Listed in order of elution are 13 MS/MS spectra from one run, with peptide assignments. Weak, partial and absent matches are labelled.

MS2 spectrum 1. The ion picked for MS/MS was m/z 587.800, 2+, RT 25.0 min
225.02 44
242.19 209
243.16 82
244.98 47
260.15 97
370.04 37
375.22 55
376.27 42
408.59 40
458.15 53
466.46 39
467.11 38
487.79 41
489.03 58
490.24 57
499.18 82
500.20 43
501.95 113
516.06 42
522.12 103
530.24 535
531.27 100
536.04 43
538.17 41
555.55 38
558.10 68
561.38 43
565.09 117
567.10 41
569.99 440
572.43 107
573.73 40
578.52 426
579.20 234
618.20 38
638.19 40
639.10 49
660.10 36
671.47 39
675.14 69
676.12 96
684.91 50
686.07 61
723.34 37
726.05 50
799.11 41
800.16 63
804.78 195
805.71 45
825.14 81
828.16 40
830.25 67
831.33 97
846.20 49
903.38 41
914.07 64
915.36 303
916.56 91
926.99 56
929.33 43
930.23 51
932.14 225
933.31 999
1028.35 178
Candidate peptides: {"LQQEWNDIK as its M+1 isotope": "highly likely", "LQQEWN(+0.98)DIK": "less likely"}
Identified fragments (first sequence): b2-NH3 = 225.02, b2 = 242.19, y2 = 260.15, b3 = 370.04, y3 = 375.22, b4 = 499.18, precursor-H2O 2+ = 578.52, precursor-NH3 2+ = 579.20, y7-NH3 = 915.36, y7 = 932.14

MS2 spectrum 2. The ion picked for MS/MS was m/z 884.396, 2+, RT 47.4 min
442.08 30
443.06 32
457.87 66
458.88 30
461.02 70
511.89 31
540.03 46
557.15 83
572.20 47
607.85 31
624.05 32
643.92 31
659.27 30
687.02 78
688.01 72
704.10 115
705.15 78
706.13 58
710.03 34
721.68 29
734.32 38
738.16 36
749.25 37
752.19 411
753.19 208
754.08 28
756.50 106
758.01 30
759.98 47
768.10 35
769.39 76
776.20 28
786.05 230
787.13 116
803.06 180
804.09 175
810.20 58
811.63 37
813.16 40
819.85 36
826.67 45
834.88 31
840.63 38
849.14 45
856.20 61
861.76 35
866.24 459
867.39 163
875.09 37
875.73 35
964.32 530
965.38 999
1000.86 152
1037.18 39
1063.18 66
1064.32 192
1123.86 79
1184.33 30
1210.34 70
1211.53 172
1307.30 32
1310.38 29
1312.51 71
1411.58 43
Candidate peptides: {"DNC(+125.05)VFVPDPHQNEK as its M+1 isotope": "almost certain"}
Identified fragments: b3 = 457.87, b4-NH3 = 540.03, b4 = 557.15, b5-NH3 = 687.02, b5 = 704.10, y6 = 752.19, y6 isotope = 753.19, b6-NH3 = 786.05, b6-NH3 isotope = 787.13, b6 = 803.06, y7-H2O = 849.14, y8 = 964.32, y10 = 1210.34

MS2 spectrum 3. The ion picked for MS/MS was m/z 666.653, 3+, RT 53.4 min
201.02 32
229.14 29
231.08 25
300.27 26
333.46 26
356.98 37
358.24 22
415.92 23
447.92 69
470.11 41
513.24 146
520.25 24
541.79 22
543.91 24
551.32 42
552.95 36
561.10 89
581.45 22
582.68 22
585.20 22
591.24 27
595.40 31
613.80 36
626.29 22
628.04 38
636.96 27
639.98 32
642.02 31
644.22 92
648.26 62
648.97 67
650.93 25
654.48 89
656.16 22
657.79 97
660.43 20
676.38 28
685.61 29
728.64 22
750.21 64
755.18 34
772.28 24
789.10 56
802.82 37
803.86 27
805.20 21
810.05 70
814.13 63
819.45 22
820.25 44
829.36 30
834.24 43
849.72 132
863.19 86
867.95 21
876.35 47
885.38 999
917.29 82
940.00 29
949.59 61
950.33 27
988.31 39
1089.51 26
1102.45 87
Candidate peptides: {"VEAAQFVATHDGEVC(+125.05)PAK as its M+1 isotope": "almost certain"}
Identified fragments: b2 = 229.14, b3 = 300.27, y10 2+ = 591.24, b12 2+ = 613.80, y12 2+ = 676.38, y14 2+ = 814.13, y15 2+ = 849.72, y16 2+ = 885.38, b9 or b17-H2O 2+ = 917.29, y17 2+ = 949.59

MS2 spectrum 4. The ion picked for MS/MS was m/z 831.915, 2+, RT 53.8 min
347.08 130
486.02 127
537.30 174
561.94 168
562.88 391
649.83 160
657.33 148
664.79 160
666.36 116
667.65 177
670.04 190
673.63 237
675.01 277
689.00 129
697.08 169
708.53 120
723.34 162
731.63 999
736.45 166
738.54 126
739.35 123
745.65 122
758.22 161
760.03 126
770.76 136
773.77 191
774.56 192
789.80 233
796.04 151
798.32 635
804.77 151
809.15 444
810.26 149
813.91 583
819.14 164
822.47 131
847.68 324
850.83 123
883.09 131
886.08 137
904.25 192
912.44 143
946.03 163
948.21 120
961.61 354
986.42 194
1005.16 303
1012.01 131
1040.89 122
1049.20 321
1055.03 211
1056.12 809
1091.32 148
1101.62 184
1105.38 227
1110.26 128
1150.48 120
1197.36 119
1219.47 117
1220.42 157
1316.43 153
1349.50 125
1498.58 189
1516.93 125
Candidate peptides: {"TVLEEGEDNISQSLK as its M+1 isotope": "more likely than not"}
Identified fragments: y3 = 347.08, y5 = 561.94, y6 or y12 2+ = 675.01, y13 2+ = 731.63, b7 = 758.22, precursor-H2O 2+ = 822.47, y8 = 904.25, y11 = 1219.47, b14-NH3 = 1498.58

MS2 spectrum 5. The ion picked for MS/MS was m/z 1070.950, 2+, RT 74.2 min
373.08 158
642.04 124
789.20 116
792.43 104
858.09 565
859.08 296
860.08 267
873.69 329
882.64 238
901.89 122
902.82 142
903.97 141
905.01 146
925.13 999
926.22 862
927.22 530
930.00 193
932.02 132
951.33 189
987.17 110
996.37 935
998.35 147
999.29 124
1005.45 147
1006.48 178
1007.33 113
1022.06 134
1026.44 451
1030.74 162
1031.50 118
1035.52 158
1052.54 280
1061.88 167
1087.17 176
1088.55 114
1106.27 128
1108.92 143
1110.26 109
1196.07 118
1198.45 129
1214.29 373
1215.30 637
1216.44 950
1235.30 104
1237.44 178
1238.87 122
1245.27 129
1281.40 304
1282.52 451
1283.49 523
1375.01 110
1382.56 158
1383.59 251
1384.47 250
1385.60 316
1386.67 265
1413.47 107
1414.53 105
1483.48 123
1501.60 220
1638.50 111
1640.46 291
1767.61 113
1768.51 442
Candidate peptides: {"KEDKPEMPMGAPGMGGMGGMM as its M+2 isotope": "highly likely"}
Identified fragments: b3 = 373.08, b7 = 858.09, b7 isotope = 859.08, y10 = 925.13, b19 2+ = 930.00, y11 = 996.37, b11 = 1214.29, y14 = 1281.40, y17 = 1638.50

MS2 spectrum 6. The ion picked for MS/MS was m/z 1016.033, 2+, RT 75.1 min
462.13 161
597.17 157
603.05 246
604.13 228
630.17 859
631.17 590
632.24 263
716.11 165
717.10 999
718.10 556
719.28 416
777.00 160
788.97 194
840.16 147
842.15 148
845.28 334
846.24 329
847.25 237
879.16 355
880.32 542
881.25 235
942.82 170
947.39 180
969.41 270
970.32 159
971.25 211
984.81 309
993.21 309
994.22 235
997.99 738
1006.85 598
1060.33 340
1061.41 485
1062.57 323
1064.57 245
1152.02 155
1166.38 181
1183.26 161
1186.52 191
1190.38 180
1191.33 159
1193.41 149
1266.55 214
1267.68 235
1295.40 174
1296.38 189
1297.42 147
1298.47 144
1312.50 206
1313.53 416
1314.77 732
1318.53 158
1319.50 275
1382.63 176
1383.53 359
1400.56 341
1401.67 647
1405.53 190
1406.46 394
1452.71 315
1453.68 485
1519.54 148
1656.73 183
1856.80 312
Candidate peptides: {"ADLIVISGAEGGTGASPASSIR as its M+2 isotope": "about even"}
Identified fragments: y4 = 462.13, a6 = 597.17, y6 = 630.17, y7 = 717.10, y7 isotope = 718.10, b9 = 840.16, y9 = 845.28, b10 = 969.41, b10 isotope = 970.32, precursor-NH3 2+ = 1006.85, y12 = 1060.33, b13-H2O = 1166.38, b15 = 1312.50

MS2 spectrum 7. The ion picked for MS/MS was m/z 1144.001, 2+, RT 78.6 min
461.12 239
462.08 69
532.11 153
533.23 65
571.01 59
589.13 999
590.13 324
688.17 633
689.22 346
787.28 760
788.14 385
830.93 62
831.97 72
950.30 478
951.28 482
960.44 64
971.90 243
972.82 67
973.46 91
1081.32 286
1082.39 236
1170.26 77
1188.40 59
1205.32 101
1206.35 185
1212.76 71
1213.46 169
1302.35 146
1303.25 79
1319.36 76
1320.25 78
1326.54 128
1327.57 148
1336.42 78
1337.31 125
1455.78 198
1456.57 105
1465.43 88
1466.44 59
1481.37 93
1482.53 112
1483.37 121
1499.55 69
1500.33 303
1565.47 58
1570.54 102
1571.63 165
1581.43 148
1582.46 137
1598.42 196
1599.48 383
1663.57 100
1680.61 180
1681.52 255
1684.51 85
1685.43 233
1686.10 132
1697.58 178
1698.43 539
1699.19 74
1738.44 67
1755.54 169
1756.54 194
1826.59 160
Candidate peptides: {"SQEWANDEN(+0.98)MMYVVGATQGR": "more likely than not", "SQEWANDENMMYVVGATQGR as its M+1 isotope": "less likely"}
Identified fragments (first sequence): y4 = 461.12, y4 isotope = 462.08, y5 = 532.11, y5 isotope = 533.23, y6-H2O = 571.01, y6 = 589.13, y6 isotope = 590.13, y7 = 688.17, y7 isotope = 689.22, y8 = 787.28, y8 isotope = 788.14, y9 = 950.30, y17 2+ = 971.90, y10 = 1081.32, y10 isotope = 1082.39, b10-H2O = 1188.40, b10 = 1206.35, b11-H2O = 1319.36, b11-NH3 = 1320.25, y12 = 1327.57, b11 = 1337.31, b12-NH3 = 1483.37, b12 = 1500.33, y14 = 1571.63, b13-H2O = 1581.43, b13-H2O isotope = 1582.46, b13 = 1599.48, b14-NH3 = 1681.52, y15 = 1685.43, b14 = 1698.43, b15-NH3 = 1738.44, b15 = 1755.54, y16 = 1756.54, b16 = 1826.59

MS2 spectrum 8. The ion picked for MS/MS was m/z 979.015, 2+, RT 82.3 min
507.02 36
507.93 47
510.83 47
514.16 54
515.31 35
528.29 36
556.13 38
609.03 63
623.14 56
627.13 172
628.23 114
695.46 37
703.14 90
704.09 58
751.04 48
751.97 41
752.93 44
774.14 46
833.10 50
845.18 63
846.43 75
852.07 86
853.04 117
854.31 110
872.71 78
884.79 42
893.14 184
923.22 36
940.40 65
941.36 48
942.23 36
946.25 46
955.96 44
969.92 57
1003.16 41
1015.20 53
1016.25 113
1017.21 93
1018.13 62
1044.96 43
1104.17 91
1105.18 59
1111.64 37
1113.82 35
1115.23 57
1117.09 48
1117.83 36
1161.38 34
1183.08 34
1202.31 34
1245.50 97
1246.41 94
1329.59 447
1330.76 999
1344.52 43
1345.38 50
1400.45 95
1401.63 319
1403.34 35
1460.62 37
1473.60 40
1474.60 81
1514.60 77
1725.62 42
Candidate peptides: none found

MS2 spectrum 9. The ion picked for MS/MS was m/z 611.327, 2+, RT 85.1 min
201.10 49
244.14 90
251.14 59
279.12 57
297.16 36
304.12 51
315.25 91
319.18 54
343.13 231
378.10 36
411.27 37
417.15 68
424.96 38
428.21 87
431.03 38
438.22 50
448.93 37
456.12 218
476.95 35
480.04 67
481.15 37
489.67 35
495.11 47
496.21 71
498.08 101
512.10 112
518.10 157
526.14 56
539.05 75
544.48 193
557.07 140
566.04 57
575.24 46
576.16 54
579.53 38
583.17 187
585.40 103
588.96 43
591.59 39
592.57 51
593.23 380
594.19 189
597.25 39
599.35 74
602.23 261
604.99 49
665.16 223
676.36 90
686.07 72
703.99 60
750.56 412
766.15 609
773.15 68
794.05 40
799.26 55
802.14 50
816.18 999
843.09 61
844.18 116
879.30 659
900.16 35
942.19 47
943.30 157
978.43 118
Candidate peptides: {"N(+0.98)GAVITFTLER": "almost certain"}
Identified fragments: y2 = 304.12, b4 = 343.13, y3 = 417.15, b5 = 456.12, y8 2+ = 489.67, y4 = 518.10, b6-H2O = 539.05, b6 = 557.07, precursor-H2O 2+ = 602.23, y5 = 665.16, y6 = 766.15, y7 = 879.30, y8 = 978.43

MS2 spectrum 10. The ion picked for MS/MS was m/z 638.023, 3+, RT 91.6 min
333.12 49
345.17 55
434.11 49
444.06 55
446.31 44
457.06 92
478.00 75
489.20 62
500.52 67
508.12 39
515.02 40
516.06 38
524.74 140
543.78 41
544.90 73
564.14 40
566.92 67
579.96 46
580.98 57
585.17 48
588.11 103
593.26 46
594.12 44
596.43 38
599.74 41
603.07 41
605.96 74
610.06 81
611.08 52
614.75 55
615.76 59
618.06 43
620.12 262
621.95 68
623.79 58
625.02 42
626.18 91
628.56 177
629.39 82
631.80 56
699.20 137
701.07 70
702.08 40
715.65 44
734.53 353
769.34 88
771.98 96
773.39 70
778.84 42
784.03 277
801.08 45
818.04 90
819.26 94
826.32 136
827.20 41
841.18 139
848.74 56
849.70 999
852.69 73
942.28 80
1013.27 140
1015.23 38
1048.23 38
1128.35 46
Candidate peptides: {"NVMVALREPSLGPVMGIK as its M+1 isotope": "highly likely"}
Identified fragments: b4 = 444.06, b8 2+ = 457.06, b5 = 515.02, y11 2+ = 564.14, b6-H2O = 610.06, y6-H2O = 626.18, y13 2+ = 699.20, y7 = 701.07, y7 isotope = 702.08, y14 2+ = 734.53, y15 2+ or b7 = 784.03, b16 2+ = 826.32, y16 2+ = 849.70

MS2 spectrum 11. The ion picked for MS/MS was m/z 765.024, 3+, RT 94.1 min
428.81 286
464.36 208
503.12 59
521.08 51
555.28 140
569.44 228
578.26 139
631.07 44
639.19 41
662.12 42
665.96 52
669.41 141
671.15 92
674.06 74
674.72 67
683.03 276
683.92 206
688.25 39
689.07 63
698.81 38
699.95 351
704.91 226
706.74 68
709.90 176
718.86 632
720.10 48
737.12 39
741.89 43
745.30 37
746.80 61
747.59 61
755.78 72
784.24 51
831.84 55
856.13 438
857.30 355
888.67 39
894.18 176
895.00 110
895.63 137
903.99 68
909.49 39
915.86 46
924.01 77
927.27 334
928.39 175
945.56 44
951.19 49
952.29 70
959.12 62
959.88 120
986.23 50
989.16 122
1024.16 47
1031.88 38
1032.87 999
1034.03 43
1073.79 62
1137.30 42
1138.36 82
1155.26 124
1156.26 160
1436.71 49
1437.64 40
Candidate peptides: {"DISGLTHGIGWC(+125.05)APQQGAC(+125.05)K as its M+1 isotope": "almost certain"}
Identified fragments: y7 2+ or y3-NH3 = 428.81, y8 2+ = 464.36, y4 = 503.12, b11 2+ or y14 3+ = 569.44, y9 2+ = 578.26, y5 = 631.07, y10 2+ = 671.15, b12 2+ = 683.03, y11 2+ = 699.95, b13-H2O 2+ = 709.90, b13 2+ = 718.86, y7 = 856.13, b9 = 894.18, b9 isotope = 895.00, b16 2+ = 895.63, y15 2+ = 903.99, b17 2+ = 924.01, y8 = 927.27, y8 isotope = 928.39, y17 2+ = 989.16, y18 2+ = 1032.87, y9-NH3 = 1138.36, y9 = 1155.26

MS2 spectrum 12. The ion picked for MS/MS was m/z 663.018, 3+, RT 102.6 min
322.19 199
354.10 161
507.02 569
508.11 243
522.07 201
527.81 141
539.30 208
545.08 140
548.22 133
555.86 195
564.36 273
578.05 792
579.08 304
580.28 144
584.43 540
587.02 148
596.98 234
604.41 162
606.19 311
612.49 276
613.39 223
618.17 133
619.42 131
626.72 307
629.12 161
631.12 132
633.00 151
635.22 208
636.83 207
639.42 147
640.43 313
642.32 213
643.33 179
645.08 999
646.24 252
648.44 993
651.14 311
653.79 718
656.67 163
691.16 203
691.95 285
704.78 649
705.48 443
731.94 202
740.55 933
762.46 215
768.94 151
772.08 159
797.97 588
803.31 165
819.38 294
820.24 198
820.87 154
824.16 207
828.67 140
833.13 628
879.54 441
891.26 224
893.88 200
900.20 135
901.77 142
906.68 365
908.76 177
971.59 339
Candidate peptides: {"DLTNEERPVIGALANAFR as its M+1 isotope": "almost certain"}
Identified fragments: y2 = 322.19, y4 = 507.02, y4 isotope = 508.11, b9 2+ = 527.81, y5 = 578.05, y5 isotope = 579.08, b10 2+ = 584.43, b12 2+ = 648.44, precursor-H2O 3+ = 656.67, y6 = 691.16, b13 2+ = 704.78, b14 2+ = 740.55, y14 2+ = 772.08, y8 = 819.38, y8 isotope = 820.24, y15 2+ = 828.67, b16 2+ = 833.13, y16 2+ = 879.54, b17 2+ = 906.68

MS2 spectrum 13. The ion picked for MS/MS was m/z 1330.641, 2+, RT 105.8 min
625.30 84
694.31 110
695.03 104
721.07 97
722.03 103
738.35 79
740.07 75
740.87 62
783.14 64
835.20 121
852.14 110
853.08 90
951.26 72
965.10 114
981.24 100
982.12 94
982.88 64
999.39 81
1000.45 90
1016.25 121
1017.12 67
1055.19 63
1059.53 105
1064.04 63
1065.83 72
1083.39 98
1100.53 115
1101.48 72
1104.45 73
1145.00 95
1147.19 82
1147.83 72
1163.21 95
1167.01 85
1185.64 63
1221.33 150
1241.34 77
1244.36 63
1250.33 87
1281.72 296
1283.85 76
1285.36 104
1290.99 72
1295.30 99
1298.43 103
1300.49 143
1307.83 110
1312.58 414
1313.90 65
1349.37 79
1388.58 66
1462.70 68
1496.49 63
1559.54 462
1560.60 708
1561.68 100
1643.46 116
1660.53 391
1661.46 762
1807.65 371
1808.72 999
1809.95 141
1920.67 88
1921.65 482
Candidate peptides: {"ATAQGNPVIFTPN(+0.98)GQFYLDYAEDK": "more likely than not", "ATAQGNPVIFTPNGQFYLDYAEDK as its M+1 isotope": "less likely"}
Identified fragments (first sequence): y5 = 625.30, b8-H2O = 721.07, b8-NH3 or y6-H2O = 722.03, y6 = 740.07, b9-NH3 or y7-H2O = 835.20, b9 = 852.14, b10-H2O = 981.24, b10 = 999.39, y8 = 1016.25, y8 isotope = 1017.12, y18 2+ = 1059.53, b11-NH3 = 1083.39, b11 = 1100.53, b11 isotope = 1101.48, y20 2+ = 1145.00, y9 = 1163.21, y22 2+ = 1244.36, b13-NH3 or y23 2+ = 1295.30, b13 = 1312.58, y13 = 1560.60, y13 isotope = 1561.68, y14-H2O = 1643.46, y14 = 1661.46, b17 = 1807.65, y15 = 1808.72, b18 = 1920.67, y16 = 1921.65

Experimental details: The protease used was trypsin. The mass spectrometer used was Orbitrap Fusion Lumos, with CID as the fragmentation method. Low-resolution MS/MS; allow 0.5 m/z on fragment masses.